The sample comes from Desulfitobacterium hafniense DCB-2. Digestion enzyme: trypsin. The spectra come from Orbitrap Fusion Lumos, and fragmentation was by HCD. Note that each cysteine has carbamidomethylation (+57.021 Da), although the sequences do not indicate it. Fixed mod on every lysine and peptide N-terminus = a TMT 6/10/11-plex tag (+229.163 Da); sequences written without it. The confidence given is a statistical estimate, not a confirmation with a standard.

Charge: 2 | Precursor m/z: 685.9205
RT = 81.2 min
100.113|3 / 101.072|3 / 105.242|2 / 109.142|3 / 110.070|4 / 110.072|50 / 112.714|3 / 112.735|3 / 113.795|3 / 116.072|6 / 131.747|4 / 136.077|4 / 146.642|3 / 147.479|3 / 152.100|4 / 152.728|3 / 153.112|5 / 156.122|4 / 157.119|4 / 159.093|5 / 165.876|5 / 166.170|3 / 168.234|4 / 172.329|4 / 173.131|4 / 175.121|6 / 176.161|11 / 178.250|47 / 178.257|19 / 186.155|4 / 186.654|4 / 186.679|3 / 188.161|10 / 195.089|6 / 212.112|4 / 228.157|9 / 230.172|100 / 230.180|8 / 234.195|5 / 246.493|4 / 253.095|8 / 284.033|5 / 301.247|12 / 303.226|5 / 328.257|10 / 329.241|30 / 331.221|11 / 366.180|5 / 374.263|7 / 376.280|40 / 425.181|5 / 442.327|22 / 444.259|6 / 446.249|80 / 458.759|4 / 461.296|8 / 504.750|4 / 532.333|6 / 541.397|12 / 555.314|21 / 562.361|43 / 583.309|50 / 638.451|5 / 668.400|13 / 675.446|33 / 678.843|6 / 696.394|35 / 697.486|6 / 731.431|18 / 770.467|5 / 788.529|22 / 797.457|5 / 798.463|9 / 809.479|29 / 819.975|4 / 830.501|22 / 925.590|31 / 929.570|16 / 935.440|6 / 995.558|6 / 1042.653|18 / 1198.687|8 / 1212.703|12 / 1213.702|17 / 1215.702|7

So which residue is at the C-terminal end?
The residue is lysine (K).

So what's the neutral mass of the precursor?
From (m/z − 1.00728) × 2 we get 1369.826 Da.

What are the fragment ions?
376.280 is y1, 562.361 is y2, 675.446 is y3, 788.529 is y4, 925.590 is y5, 331.221 is b1, 446.249 is b2, 583.309 is b3, 696.394 is b4, 809.479 is b5, 995.558 is b6, 303.226 is a1, 555.314 is a3, 668.400 is a4, 253.095 is internal-DH, 366.180 is internal-DHL, 110.072 is H immonium, 159.093 is W immonium, 230.172 is whole tag

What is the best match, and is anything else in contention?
{"TDHLLWK": "99%"}

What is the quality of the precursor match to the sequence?
Computed m/z 685.9135, giving +10.3 ppm error.

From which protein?
Methyl-accepting chemotaxis sensory transducer (Dhaf_4430, B8FVN3), residues 532 to 538.

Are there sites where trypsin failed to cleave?
None present.